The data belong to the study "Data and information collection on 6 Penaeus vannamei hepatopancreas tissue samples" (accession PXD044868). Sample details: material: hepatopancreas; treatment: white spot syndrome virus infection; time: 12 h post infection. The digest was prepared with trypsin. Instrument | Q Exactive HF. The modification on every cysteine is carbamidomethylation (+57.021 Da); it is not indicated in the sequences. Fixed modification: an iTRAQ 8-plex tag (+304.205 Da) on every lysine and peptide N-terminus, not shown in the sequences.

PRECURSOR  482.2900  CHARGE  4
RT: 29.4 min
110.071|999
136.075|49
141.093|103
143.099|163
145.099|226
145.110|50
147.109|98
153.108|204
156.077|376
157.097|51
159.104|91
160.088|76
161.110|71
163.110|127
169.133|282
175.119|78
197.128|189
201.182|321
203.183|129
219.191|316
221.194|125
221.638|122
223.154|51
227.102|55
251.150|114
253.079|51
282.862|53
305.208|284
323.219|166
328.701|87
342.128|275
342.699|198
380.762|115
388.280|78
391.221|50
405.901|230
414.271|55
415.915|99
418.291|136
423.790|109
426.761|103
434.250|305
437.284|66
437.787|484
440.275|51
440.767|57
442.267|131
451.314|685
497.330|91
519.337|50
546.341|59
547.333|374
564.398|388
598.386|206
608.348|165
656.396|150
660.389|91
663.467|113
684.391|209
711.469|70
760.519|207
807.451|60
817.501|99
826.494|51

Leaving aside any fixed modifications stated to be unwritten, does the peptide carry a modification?
Modifications to report: none.

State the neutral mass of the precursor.
1925.131 Da, obtained as 4 × (m/z − 1.00728).

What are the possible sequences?
* HKPEDLFK [0.90]

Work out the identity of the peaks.
110.071 is imm(H), 451.314 is y1, 437.787 is b2²⁺, 342.128 is internal PED, 405.901 is b5³⁺, 598.386 is y2, 608.348 is b5²⁺, 442.267 is b1, 221.638 is b1²⁺, 711.469 is y3, 414.271 is a1, 826.494 is y4

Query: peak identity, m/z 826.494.
m/z 826.494 is assigned as y4, that is, the last 4 residues (DLFK), charge 1+.

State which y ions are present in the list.
y1, y2, y3 and y4.

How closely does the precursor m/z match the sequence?
theoretical_mz=482.2948; error=-10.0 ppm.

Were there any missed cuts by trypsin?
None present.